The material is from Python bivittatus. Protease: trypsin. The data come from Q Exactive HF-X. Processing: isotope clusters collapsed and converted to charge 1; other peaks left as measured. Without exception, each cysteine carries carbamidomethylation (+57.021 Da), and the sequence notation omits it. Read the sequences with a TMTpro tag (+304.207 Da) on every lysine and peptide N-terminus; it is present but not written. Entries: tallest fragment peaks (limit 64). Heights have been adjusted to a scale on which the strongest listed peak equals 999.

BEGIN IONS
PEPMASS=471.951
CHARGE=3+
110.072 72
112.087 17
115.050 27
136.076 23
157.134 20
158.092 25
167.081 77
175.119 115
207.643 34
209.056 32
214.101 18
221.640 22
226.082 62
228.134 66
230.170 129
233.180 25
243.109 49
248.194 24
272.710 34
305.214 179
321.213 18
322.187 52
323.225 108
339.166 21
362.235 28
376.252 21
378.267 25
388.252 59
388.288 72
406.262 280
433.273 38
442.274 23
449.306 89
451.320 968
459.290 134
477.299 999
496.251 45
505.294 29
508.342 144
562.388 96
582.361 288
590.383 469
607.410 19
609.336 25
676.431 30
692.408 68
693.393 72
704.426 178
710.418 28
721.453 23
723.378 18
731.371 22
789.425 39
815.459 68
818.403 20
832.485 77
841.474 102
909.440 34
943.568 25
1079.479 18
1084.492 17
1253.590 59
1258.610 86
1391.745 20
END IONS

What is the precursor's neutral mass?
Taking the proton mass 1.00728 off the m/z and then multiplying by 3 gives 1412.831 Da.

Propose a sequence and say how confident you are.
1) TALNQMK	0.99

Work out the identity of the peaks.
451.32: y1 +K
582.36: y2 +M
710.42: y3 +Q
406.26: b1 +T
477.30: b2 +A
590.38: b3 +L
704.43: b4 +N
832.49: b5 +Q
692.41: y3-H2O
693.39: y3-NH3
459.29: b2-H2O
815.46: b5-NH3
378.27: a1
449.31: a2
562.39: a3
676.43: a4
228.13: internal-LN
243.11: internal-NQ
305.21: cleaved tag

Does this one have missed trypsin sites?
None present.

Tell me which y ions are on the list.
y1, y2 and y3.

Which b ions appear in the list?
b1, b2, b3, b4 and b5.